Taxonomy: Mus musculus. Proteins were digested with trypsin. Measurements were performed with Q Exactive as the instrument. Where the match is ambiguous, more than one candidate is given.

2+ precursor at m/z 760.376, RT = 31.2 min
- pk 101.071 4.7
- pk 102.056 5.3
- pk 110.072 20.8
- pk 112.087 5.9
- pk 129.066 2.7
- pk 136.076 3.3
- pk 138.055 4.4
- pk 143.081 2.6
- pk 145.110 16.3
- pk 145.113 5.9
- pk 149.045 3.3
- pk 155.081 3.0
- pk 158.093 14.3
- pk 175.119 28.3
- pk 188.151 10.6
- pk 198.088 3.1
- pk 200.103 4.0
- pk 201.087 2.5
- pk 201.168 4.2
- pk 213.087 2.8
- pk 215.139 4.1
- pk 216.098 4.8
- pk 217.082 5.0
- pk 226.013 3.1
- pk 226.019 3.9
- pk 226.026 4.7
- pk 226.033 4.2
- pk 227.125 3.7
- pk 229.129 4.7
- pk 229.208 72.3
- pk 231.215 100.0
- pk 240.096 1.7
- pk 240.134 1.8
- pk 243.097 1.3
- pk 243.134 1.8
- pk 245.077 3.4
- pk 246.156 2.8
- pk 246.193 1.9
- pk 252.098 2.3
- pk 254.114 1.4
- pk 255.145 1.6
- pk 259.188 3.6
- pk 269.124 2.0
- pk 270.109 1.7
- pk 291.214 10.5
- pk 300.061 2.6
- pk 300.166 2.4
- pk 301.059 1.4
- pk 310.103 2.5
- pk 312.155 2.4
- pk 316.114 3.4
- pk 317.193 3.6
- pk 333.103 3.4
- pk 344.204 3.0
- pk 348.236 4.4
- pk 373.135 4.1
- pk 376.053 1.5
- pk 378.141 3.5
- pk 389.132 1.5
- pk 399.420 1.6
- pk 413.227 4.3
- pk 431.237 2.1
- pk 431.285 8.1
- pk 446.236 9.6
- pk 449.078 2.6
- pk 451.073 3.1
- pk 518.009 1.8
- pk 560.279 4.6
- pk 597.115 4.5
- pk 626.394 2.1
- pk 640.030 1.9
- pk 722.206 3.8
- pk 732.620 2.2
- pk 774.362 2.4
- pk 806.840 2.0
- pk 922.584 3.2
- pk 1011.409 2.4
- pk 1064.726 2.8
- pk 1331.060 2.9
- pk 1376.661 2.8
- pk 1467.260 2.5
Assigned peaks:
y1: 175.12
y2: 246.16
y3: 317.19
y4: 446.24
b2: 344.20
b3: 431.24
b4: 560.28
y1-NH3: 158.09
y2-NH3: 229.13
y3-NH3: 300.17
b3-H2O: 413.23
a1: 188.15
imm. Q: 101.07
imm. E: 102.06
imm. R-NH3: 112.09
tag ion: 145.11
Rank 1: [iTRAQ4plex]-AQSELSGAADEAAR (almost certain)
PTMs: an iTRAQ 4-plex tag on the N-terminus; Formula: C58[13C]3H102N19[15N]O25; Monoisotopic mass: 1518.7396 Da; Intensity explained: 24%; From protein: ATP synthase F(1) complex subunit delta, mitochondrial (Atp5f1d, Q9D3D9); Residues: 137-150; Organism: Mus musculus